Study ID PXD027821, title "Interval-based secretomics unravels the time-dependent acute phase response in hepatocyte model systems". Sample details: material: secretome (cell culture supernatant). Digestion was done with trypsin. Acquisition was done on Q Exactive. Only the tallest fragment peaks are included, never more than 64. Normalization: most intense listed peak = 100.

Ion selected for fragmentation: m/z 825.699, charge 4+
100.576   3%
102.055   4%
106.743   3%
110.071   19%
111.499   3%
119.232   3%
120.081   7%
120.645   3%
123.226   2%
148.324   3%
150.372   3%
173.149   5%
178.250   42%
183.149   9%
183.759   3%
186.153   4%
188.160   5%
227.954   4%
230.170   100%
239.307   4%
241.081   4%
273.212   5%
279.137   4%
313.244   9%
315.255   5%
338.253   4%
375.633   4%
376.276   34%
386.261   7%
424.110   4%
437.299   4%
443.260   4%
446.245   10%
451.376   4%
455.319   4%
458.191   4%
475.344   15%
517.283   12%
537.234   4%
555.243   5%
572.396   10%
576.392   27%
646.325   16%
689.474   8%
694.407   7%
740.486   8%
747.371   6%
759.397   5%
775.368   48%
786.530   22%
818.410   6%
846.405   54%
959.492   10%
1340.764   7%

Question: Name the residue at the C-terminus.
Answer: Lysine, K.

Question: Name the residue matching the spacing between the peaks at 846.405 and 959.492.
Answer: The gap is 113.087, which matches leucine or isoleucine (L/I), residue mass 113.084.

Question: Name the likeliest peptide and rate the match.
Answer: [TMT6plex]-SEAEEAITSFNGHK[TMT6plex]PPGSSEPITVK[TMT6plex] (prob. 99%)

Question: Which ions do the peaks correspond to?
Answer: y1 = 376.276, y2 = 475.344, y3 = 576.392, y4 = 689.474, y5 = 786.530, y11 = 1340.764, b2 = 446.245, b3 = 517.283, b4 = 646.325, b5 = 775.368, b6 = 846.405, b7 = 959.492, a5 = 747.371, a6 = 818.410, internal-K[TMT6plex]P = 455.319, internal-PGSSE = 458.191, internal-PPGSSE = 555.243, imm. E = 102.055, imm. H = 110.071, imm. F = 120.081, cleaved tag = 230.170

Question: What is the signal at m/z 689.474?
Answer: The ion y4 gives the peak at m/z 689.474; it corresponds to the last 4 residues (ITVK), charge 1+.

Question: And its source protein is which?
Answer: ELAV-like protein 1 (ELAVL1, Q15717), residues 158 to 182.

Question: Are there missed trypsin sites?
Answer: No, none.